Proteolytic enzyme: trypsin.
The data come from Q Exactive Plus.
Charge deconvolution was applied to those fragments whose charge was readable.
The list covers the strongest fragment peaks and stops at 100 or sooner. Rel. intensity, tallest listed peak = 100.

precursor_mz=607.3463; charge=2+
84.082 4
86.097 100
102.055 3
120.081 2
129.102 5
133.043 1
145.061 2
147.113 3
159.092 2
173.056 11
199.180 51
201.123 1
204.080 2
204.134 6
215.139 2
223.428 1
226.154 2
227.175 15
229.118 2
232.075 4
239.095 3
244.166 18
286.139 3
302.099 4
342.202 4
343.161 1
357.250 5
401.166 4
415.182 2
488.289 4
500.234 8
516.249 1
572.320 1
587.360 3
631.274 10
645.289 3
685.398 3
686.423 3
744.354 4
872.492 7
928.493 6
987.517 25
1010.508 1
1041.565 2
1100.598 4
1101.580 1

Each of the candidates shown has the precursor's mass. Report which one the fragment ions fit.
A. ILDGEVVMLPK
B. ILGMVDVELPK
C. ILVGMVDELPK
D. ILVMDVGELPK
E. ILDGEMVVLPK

Selected: A, ILDGEVVMLPK. Matched b and y fragment ions: 11 for A, 6 for B, 6 for C, 7 for D and 9 for E.

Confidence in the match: almost certain
Ions assigned: imm K-NH3 = 84.082; imm L/I = 86.097; imm E = 102.055; y1-H2O = 129.102; internal DG-CO = 145.061; y1 = 147.113; internal DG = 173.056; a2 = 199.180; internal LD-CO = 201.123; y2-H2O = 226.154; b2 = 227.175; internal LD = 229.118; y2 = 244.166; internal LDG = 286.139; internal DGE = 302.099; b3 = 342.202; y3 = 357.250; internal DGEV = 401.166; internal LDGE = 415.182; y4 = 488.289; y5 = 587.360; y6 = 686.423; y8 = 872.492; y9 = 987.517; y10 = 1100.598